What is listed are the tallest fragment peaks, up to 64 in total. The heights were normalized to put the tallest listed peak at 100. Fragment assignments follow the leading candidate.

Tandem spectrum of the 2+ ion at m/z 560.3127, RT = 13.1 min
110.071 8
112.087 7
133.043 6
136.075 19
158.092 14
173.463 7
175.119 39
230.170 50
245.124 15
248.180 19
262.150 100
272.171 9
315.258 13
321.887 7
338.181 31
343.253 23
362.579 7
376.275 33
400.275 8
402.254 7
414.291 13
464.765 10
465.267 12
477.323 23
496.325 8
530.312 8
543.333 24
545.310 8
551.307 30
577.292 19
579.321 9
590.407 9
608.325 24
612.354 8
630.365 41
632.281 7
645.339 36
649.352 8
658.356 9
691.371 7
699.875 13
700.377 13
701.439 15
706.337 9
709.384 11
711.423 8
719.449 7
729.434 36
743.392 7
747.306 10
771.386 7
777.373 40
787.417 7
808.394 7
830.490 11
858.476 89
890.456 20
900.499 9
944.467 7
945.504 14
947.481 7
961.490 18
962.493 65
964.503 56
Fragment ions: 262.150: y(2)+, 858.476: b(6)+, 230.170: cleaved tag, 630.365: b(4)+, 777.373: y(7)+, 175.119: y(1)+, 729.434: b(5)+, 551.307: precursor-H2O++, 543.333: b(3)+, 343.253: b(1)+, 577.292: y(5)+, 701.439: a(5)+, 245.124: y(2)-NH3+, 945.504: b(7)+, 158.092: y(1)-NH3+, 315.258: a(1)+, 414.291: b(2)+, 706.337: y(6)+, 711.423: b(5)-H2O+, 612.354: b(4)-H2O+, 112.087: Imm-R-NH3
Interpretation: [+229.1629]-LAESVESR
P(correct): 0.99
Other candidates: none in contention
Explained intensity: 50%; Cleavages seen: 7 of 7; Source protein: GTPase-like protein (CTHT_0046920, G0S9R9); Position in protein: 102-109; Species: Chaetomium thermophilum; Observed mass: 1118.611 Da; Residues the ladder does not order: none

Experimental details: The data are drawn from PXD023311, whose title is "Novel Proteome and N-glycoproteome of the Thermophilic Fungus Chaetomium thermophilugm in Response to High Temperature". The sample comes from Thermochaetoides thermophila. Conditions of this sample: strain: CGMCC 3.17990; material: mycelium; medium: CCM medium; time: 3 days growth; temperature: 30, 50 and 55 °C mixed in one TMT set; fraction: 6. Protease for the digest: trypsin. MS2 spectra: HCD, acquired on Q Exactive Plus.